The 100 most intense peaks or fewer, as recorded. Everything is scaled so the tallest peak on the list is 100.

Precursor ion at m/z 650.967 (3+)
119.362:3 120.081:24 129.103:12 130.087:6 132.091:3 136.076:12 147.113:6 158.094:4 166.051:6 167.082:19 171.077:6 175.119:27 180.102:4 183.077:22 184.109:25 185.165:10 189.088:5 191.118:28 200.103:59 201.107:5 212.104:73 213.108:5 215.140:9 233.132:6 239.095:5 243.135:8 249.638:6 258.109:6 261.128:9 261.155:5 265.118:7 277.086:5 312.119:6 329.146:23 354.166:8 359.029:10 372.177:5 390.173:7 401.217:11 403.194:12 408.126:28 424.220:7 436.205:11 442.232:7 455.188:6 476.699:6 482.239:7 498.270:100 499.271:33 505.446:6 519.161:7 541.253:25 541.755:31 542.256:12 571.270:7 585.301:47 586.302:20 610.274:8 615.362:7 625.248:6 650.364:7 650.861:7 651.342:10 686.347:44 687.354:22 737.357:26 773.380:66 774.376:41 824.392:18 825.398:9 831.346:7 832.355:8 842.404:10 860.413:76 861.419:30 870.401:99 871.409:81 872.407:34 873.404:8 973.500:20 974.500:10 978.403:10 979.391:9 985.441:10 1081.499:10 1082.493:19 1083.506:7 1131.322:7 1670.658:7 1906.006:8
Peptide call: AQELEMEM(ox)LSSTSPPER
How sure: moderate
Next best: AQELEM(ox)EMLSSTSPPER [very weak]
Organism: Homo sapiens
Fragment assignments for the leading candidate: 158.094 = y1-NH3, 171.077 = internal ST-H2O, 175.119 = y1, 183.077 = b2-NH3, 189.088 = internal ST, 200.103 = b2, 201.107 = b2+i, 215.140 = internal EL-CO, 233.132 = internal M(ox)L-CO, 243.135 = internal EL, 249.638 = y4^2, 258.109 = internal QE, 261.128 = internal M(ox)L, 277.086 = internal EM(ox), 312.119 = b3-NH3, 329.146 = b3, 354.166 = internal ELE-H2O, 372.177 = internal ELE, 390.173 = internal EM(ox)L, 401.217 = y3, 408.126 = internal MEM(ox), 424.220 = b4-H2O, 442.232 = b4, 498.270 = y4, 499.271 = y4+i, 571.270 = b5, 585.301 = y5, 586.302 = y5+i, 686.347 = y6, 687.354 = y6+i, 773.380 = y7, 774.376 = y7+i, 831.346 = b7, 842.404 = y8-H2O, 860.413 = y8, 861.419 = y8+i, 973.500 = y9, 974.500 = y9+i, 978.403 = b8

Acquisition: The sample material stems from Homo sapiens. Digestion enzyme: trypsin. Fragmentation type: HCD.